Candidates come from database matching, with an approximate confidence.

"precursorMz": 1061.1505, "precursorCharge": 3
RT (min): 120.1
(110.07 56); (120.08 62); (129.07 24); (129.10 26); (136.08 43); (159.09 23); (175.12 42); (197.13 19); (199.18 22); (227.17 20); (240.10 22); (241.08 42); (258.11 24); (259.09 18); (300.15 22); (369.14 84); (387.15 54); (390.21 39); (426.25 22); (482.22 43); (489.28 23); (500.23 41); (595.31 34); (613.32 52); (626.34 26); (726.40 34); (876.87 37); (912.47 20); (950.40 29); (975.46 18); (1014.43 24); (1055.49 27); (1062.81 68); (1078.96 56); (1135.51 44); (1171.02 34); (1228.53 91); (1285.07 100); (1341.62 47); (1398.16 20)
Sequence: EEQLLLDAIEQFGFGNW(+31.99)EDM(+15.99)AAHVGASR - leaning, 75%
Marked peaks: 110.07 -> immonium H | 120.08 -> immonium F | 129.07 -> internal GA | 159.09 -> immonium W | 175.12 -> y1 | 199.18 -> internal LL-CO | 227.17 -> internal LL | 240.10 -> internal EQ-H2O | 241.08 -> b2-H2O | 258.11 -> internal EQ | 259.09 -> b2 | 300.15 -> internal LDA | 369.14 -> b3-H2O | 387.15 -> b3 | 390.21 -> y4 | 482.22 -> b4-H2O | 489.28 -> y5 | 500.23 -> b4 | 595.31 -> b5-H2O | 613.32 -> b5 | 626.34 -> y6 | 726.40 -> b6 | 876.87 -> y16^2+ | 912.47 -> b8 | 950.40 -> y17^2+ | 1014.43 -> y18^2+ | 1055.49 -> precursor-NH3^3+ | 1078.96 -> y19^2+ | 1135.51 -> y20^2+ | 1171.02 -> y21^2+ | 1228.53 -> y22^2+ | 1285.07 -> y23^2+ | 1341.62 -> y24^2+ | 1398.16 -> y25^2+

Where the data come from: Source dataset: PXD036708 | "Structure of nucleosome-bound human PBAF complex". The sample material stems from Homo sapiens. The sample: strain: Expi293F; material: purified recombinant PBAF complex bound to acetylated nucleosome; treatment: DSS cross-linking with ADP-BeF3. The protein sample was treated with trypsin for digestion. MS instrument: Q Exactive | fragmentation: HCD.